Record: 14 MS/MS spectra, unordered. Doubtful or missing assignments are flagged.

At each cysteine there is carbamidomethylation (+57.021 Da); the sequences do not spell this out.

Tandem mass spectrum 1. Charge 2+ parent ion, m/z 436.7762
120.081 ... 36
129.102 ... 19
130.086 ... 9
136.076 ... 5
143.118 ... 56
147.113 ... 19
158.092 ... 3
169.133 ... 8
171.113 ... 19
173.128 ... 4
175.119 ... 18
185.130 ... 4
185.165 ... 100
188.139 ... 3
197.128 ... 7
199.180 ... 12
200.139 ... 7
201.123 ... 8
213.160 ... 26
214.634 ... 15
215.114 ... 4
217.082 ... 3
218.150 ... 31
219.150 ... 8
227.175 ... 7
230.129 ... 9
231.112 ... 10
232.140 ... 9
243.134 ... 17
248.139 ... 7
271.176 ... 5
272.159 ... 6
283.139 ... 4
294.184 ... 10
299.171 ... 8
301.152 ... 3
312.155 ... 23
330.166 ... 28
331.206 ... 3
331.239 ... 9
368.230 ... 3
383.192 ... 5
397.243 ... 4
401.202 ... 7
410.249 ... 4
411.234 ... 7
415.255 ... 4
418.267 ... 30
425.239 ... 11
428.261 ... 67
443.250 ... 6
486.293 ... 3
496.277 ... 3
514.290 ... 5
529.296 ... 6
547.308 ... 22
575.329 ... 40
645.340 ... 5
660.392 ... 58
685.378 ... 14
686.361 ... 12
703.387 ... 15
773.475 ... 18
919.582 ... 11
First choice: VLLESLAK
ID confidence: 98%
Calculated mass: 871.5379 Da
Share of listed intensity explained: 56%
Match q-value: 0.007
Annotated peaks:
y1	147.113
y2	218.150
y4	418.267
y5	547.308
y6	660.392
y7	773.475
b2	213.160
y1-H2O	129.102
y1-NH3	130.086
y2-H2O	200.139
y2-NH3	201.123
y5-H2O	529.296
a2	185.165
parent-NH3²⁺	428.261
int LL-CO	199.180
int ES	217.082
int LL	227.175
int LE	243.134
int SLA	272.159
int LES-H2O	312.155
int LES	330.166
int ESLA	401.202
int LLES	443.250

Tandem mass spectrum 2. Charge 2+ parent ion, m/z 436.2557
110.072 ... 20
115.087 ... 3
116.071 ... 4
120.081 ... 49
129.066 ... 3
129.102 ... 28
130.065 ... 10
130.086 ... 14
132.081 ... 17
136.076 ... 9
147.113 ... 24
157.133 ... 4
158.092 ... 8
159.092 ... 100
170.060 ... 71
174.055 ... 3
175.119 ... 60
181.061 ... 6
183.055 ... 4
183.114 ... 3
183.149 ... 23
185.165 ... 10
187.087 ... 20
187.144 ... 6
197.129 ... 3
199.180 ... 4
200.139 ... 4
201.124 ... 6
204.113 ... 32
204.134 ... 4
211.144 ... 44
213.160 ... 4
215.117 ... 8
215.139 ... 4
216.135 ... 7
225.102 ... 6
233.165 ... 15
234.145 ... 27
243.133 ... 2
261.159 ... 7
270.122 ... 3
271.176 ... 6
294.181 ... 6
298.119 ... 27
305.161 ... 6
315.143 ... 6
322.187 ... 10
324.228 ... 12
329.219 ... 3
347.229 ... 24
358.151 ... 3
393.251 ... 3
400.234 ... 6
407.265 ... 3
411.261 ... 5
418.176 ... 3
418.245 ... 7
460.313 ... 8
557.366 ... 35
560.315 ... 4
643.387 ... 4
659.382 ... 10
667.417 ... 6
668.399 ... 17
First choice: WQPLLSK
ID confidence: 90%
Calculated mass: 870.4963 Da
Share of listed intensity explained: 39%
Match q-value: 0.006
Annotated peaks:
y1	147.113
y2	234.145
y3	347.229
y4	460.313
y5	557.366
b2	315.143
y1-H2O	129.102
y1-NH3	130.086
y2-H2O	216.135
y3-H2O	329.219
y6-H2O	667.417
y6-NH3	668.399
b2-NH3	298.119
int PLL	324.228
int PLLS	411.261
immonium W	159.092

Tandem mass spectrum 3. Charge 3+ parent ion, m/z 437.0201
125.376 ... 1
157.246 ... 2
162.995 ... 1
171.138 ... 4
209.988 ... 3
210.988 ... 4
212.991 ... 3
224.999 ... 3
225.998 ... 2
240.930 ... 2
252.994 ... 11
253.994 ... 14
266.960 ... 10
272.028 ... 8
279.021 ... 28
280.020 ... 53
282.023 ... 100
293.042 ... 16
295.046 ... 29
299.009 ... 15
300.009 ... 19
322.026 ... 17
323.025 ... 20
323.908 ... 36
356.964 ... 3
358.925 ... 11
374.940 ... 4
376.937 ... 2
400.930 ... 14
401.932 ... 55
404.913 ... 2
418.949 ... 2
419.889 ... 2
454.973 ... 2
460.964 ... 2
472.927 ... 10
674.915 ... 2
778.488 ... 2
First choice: not identified

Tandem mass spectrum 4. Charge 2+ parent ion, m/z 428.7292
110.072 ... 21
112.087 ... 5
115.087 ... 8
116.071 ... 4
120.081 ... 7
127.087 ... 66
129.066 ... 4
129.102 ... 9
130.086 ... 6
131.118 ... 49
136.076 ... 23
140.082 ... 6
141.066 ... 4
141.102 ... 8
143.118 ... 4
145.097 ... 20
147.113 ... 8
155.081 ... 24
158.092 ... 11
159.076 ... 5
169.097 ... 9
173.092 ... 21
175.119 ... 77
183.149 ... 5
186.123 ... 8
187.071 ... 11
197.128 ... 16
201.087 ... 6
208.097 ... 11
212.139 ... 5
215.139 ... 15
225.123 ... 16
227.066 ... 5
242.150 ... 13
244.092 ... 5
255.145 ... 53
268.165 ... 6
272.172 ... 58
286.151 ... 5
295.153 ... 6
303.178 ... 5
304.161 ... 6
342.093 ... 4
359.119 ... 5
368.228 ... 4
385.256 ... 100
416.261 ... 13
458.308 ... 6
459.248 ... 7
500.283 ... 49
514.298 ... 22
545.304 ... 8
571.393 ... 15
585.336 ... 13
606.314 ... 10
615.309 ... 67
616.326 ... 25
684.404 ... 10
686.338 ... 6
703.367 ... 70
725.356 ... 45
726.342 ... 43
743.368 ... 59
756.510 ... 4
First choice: IQDDLPR
ID confidence: 98%
Calculated mass: 855.4450 Da
Share of listed intensity explained: 49%
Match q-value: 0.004
Annotated peaks:
y1	175.119
y2	272.172
y3	385.256
y4	500.283
y5	615.309
y6	743.368
b2	242.150
y1-NH3	158.092
y2-NH3	255.145
y3-NH3	368.228
y6-H2O	725.356
y6-NH3	726.342
b2-NH3	225.123
int QD	244.092
int QDD	359.119
immonium R-NH3	112.087

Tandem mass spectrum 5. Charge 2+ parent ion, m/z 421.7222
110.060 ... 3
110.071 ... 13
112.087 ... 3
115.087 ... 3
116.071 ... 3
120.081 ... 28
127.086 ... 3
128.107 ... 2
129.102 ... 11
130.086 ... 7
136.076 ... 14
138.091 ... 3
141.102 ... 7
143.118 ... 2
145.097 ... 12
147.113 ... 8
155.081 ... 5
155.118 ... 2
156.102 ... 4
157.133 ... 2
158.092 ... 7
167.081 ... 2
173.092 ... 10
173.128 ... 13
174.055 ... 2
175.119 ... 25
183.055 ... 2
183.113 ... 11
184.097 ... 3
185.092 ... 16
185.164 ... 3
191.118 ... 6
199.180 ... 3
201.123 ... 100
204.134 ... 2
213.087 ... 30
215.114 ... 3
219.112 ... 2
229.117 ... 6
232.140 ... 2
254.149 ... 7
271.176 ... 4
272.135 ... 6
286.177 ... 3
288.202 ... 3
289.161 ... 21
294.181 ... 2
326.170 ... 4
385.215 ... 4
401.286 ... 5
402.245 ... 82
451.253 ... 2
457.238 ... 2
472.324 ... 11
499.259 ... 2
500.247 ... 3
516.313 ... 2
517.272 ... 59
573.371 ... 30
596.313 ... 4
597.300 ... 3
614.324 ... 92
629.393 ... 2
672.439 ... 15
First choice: DLPDLGGR
ID confidence: 95%
Calculated mass: 841.4294 Da
Share of listed intensity explained: 63%
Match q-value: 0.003
Annotated peaks:
y1	175.119
y2	232.140
y3	289.161
y4	402.245
y5	517.272
y6	614.324
b2	229.117
b3	326.170
y1-NH3	158.092
y2-NH3	215.114
y3-NH3	272.135
y4-NH3	385.215
y5-H2O	499.259
y5-NH3	500.247
y6-H2O	596.313
y6-NH3	597.300
a2	201.123
int PD-CO	185.092
int PD	213.087
immonium R-NH3	112.087

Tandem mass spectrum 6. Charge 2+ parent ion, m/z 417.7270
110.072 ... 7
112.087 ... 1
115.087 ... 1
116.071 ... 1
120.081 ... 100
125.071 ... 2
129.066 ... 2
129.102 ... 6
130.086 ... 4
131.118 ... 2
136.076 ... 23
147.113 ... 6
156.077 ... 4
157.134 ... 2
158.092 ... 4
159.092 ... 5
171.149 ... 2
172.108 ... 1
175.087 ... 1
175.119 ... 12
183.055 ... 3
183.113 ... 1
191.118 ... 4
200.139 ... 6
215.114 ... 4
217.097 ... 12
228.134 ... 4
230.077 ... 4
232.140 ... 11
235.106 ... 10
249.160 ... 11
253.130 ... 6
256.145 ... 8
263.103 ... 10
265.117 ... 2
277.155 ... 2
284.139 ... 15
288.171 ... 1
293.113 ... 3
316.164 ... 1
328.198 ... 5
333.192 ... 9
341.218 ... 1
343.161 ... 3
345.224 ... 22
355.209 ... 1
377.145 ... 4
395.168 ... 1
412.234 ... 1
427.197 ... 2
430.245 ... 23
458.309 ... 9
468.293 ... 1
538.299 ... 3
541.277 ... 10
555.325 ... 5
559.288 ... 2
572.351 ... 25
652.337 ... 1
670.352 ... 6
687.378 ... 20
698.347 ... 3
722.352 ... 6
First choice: FDNILGR
ID confidence: 95%
Calculated mass: 833.4396 Da
Share of listed intensity explained: 57%
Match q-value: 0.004
Annotated peaks:
y1	175.119
y2	232.140
y3	345.224
y4	458.309
y5	572.351
y6	687.378
b2	263.103
b3	377.145
y1-NH3	158.092
y2-NH3	215.114
y3-NH3	328.198
y5-NH3	555.325
y6-NH3	670.352
a2	235.106
int NI-CO	200.139
int NI	228.134
int DN	230.077
int NIL	341.218
int DNI	343.161
immonium R-NH3	112.087
immonium F	120.081

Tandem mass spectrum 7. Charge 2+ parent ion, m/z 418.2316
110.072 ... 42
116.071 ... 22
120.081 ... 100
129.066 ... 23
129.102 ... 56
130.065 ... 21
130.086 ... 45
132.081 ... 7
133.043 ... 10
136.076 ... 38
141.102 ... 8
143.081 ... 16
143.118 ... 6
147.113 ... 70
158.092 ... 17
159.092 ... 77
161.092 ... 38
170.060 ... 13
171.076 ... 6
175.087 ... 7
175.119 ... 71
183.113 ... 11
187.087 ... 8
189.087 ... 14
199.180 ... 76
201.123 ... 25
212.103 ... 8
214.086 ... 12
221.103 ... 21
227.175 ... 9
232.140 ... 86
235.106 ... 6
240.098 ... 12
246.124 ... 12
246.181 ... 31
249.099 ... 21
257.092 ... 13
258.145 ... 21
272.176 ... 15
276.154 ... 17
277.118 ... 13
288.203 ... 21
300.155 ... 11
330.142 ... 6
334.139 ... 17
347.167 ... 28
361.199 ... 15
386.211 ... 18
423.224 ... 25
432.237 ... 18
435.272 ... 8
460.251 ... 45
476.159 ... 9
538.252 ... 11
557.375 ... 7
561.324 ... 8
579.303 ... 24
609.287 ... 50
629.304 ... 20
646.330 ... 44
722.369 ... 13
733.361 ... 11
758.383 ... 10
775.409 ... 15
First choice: LIADFEK
ID confidence: 45%
Close rivals: IIADFEK (45%)
Annotated peaks for the first candidate:
y1	147.113
y2	276.154
y3	423.224
y4	538.252
y5	609.287
y6	722.369
b2	227.175
y1-H2O	129.102
y1-NH3	130.086
y2-H2O	258.145
a2	199.180
int IAD	300.155
int ADF	334.139
immonium F	120.081

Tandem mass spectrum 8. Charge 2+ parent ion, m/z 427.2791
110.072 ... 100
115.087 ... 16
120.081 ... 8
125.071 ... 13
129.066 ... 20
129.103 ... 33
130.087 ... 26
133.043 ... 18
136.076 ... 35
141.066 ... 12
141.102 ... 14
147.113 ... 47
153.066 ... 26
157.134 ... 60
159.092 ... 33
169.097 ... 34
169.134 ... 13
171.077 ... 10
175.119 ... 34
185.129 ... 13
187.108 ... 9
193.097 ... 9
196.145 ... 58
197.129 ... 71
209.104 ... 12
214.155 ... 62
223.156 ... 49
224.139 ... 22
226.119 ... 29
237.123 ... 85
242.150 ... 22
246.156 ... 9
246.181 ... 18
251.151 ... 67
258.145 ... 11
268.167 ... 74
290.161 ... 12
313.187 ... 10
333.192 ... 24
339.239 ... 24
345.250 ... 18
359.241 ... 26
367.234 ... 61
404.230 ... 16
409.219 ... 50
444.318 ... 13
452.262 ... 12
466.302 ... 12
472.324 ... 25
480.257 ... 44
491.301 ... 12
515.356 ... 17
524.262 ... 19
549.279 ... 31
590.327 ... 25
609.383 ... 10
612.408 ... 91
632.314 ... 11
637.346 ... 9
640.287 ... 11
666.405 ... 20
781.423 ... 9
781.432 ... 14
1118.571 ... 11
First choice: QLPAVVVK
ID confidence: 95%
Calculated mass: 852.5433 Da
Share of listed intensity explained: 21%
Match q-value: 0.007
Annotated peaks:
y1	147.113
y2	246.181
y3	345.250
y4	444.318
y5	515.356
y6	612.408
b2	242.150
y1-H2O	129.103
y1-NH3	130.087
b2-H2O	224.139
b5-H2O	491.301
a2	214.155

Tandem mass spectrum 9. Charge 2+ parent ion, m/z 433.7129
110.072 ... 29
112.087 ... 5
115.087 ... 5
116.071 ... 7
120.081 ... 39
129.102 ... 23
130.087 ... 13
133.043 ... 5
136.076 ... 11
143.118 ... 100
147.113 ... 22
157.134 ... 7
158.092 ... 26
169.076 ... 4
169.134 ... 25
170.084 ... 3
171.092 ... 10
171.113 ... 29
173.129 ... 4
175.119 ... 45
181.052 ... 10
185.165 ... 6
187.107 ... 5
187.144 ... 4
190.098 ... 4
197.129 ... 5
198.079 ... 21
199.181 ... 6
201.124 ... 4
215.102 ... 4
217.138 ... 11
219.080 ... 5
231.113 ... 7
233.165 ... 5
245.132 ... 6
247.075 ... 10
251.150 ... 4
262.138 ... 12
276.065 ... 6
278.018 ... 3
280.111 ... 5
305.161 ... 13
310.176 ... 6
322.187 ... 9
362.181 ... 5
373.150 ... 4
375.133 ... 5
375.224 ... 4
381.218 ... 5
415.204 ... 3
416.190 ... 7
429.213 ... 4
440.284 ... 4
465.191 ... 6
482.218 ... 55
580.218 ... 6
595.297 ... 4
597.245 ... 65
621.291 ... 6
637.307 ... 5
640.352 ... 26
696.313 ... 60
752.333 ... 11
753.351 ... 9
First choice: GLVDCFR
ID confidence: 85%
Close rivals: none of these (15%)
Calculated mass: 865.4116 Da
Share of listed intensity explained: 55%
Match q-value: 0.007
Annotated peaks:
y1	175.119
y2	322.187
y3	482.218
y4	597.245
y5	696.313
b2	171.113
y1-NH3	158.092
y2-NH3	305.161
y3-NH3	465.191
y4-NH3	580.218
a2	143.118
int VD-CO	187.107
int VD	215.102
int DC	276.065
int VDC	375.133
immonium R-NH3	112.087
immonium F	120.081
immonium C(cam)	133.043

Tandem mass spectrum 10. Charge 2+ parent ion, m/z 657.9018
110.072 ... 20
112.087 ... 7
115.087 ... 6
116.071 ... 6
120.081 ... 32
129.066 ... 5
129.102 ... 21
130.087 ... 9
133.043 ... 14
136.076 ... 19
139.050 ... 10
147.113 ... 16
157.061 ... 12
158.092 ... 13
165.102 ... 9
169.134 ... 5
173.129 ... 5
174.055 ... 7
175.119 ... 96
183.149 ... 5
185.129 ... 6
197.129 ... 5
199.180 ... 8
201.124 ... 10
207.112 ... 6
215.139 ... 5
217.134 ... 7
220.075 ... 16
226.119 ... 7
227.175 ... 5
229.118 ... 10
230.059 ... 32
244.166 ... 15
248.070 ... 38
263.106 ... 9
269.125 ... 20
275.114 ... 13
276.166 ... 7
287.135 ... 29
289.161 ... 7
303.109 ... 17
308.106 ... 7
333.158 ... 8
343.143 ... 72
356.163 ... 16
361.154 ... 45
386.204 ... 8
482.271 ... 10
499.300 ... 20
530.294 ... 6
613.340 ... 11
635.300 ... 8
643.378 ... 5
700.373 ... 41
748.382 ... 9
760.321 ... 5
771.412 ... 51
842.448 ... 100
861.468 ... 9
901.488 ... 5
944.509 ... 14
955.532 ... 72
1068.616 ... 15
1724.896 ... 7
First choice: no reliable match

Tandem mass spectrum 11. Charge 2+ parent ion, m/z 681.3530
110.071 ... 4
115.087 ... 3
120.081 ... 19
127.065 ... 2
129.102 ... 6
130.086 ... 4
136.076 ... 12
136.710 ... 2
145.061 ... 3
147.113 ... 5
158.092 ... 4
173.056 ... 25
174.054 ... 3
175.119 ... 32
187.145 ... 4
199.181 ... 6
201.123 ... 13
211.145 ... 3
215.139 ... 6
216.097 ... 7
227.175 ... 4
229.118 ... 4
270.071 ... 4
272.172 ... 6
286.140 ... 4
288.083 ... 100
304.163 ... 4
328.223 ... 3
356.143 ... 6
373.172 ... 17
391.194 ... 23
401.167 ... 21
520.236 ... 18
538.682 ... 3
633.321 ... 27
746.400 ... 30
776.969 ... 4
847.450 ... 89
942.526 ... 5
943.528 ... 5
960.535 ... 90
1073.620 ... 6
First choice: no confident match

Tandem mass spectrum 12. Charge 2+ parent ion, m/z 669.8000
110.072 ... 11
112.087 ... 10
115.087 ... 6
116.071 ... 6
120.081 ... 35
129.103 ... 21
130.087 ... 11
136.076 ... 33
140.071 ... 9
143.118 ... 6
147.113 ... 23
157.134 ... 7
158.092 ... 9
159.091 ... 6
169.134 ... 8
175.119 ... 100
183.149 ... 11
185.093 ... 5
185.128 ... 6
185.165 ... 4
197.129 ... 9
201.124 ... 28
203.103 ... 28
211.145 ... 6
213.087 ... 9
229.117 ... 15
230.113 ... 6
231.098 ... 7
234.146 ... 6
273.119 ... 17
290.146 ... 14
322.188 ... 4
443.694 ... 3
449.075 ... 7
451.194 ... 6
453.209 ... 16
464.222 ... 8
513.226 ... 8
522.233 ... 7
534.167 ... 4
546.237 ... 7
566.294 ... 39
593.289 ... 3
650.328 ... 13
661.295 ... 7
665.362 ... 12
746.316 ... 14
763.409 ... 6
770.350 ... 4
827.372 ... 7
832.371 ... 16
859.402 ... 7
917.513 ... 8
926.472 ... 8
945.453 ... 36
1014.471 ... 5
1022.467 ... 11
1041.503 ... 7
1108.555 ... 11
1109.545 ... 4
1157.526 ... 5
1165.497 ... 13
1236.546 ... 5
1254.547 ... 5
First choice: unidentified

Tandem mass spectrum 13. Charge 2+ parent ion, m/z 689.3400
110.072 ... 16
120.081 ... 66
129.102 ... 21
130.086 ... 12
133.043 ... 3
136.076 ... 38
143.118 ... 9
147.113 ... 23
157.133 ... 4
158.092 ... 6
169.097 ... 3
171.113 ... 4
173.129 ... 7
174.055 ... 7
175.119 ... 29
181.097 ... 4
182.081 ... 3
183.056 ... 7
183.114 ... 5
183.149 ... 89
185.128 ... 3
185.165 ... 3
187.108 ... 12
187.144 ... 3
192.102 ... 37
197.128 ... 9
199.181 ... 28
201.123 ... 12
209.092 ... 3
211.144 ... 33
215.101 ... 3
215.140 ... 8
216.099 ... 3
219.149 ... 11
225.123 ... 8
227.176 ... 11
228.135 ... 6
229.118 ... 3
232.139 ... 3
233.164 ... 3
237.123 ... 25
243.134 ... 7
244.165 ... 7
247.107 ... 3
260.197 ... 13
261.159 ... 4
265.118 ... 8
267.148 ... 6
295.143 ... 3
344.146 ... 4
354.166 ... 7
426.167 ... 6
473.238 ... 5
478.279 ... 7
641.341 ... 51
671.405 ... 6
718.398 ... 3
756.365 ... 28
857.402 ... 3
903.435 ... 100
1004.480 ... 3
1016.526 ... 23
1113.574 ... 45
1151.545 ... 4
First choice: unassigned

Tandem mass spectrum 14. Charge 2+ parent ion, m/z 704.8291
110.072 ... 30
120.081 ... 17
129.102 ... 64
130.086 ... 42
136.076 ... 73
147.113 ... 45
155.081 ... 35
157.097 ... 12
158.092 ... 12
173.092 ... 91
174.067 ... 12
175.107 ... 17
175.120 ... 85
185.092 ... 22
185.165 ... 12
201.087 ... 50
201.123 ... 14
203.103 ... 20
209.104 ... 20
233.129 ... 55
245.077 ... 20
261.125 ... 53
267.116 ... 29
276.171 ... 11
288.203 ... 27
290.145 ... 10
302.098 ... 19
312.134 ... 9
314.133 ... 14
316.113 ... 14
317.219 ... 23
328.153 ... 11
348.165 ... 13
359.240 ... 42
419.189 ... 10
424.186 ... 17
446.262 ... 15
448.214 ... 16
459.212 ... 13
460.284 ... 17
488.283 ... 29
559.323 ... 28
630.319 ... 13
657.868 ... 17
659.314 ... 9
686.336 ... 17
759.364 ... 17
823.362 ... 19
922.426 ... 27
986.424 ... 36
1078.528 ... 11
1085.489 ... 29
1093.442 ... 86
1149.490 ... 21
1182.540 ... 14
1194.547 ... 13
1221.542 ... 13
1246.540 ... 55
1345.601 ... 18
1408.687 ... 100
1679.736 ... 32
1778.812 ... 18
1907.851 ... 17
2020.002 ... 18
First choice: unassigned

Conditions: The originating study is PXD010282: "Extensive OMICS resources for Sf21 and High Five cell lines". Organisms in this study: Spodoptera frugiperda and Trichoplusia ni. Proteolysis: trypsin. Note that fragments of known charge are reported as if singly charged.